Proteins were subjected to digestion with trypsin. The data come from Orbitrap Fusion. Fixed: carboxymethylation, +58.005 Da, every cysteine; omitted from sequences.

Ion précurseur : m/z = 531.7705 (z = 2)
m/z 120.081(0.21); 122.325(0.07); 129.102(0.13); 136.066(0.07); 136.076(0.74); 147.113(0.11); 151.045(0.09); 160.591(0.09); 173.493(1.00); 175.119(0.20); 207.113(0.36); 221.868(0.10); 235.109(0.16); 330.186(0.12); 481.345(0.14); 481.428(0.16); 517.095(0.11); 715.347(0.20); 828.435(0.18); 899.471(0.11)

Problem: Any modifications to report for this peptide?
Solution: Negative.

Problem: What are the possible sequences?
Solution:
#1 YAIFCLFK (confidence 99%)

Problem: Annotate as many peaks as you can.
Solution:
y(1)	147.113
y(5)	715.347
y(6)	828.435
y(7)	899.471
b(2)	235.109
y(1)-H2O	129.102
b(3)-H2O	330.186
a(2)	207.113
Imm-F	120.081
Imm-Y	136.076

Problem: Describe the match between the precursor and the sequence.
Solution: Using the theoretical m/z of 531.7701, one obtains an error of +0.8 ppm.

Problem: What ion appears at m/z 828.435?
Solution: m/z 828.435 represents y(6), namely the last 6 residues (IFCLFK), charge 1+.

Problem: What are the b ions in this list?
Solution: b2.

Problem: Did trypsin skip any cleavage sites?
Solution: None.